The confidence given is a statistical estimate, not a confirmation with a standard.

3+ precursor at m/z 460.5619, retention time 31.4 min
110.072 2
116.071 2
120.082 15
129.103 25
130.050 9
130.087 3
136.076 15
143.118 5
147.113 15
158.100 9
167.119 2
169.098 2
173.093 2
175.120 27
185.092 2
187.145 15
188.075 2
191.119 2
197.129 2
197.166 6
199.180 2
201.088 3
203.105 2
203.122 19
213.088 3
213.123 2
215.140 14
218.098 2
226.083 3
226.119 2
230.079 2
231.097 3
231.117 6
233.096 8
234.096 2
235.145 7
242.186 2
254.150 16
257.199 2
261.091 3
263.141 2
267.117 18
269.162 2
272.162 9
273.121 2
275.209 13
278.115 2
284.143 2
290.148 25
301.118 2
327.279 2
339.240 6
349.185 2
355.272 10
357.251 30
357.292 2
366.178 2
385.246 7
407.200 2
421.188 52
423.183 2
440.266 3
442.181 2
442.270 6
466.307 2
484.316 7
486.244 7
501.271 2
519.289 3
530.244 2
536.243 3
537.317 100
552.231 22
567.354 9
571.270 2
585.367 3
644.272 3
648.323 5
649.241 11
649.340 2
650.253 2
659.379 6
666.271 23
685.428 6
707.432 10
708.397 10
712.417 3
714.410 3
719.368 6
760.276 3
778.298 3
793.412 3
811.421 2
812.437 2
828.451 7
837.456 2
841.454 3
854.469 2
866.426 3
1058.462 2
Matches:
* KIIETENMMDR, high
Modified residues: none | Chemical formula: C56H98N16O20S2 | Calculated monoisotopic mass: 1378.6585 Da | Share of listed intensity explained: 28% | Bonds covered: 9 of 10 | Protein match: Armadillo repeat-containing protein 8 (ARMC8, Q8IUR7) | Location: 378-388 | Species: Homo sapiens | Measured neutral mass: 1378.664 Da | Order taken from the database: K1-I2
Ions assigned: 175.120 y1; 242.186 b2; 273.121 y2-NH3; 290.148 y2; 327.279 a3; 355.272 b3; 421.188 y3; 466.307 b4-H2O; 484.316 b4; 552.231 y4; 567.354 b5-H2O; 585.367 b5; 649.241 y5-NH3; 666.271 y5; 714.410 b6; 778.298 y6-NH3; 811.421 b7-NH3; 828.451 b7

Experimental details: The sample material stems from Homo sapiens. The digesting enzyme was trypsin. For these spectra the fragmentation method was HCD.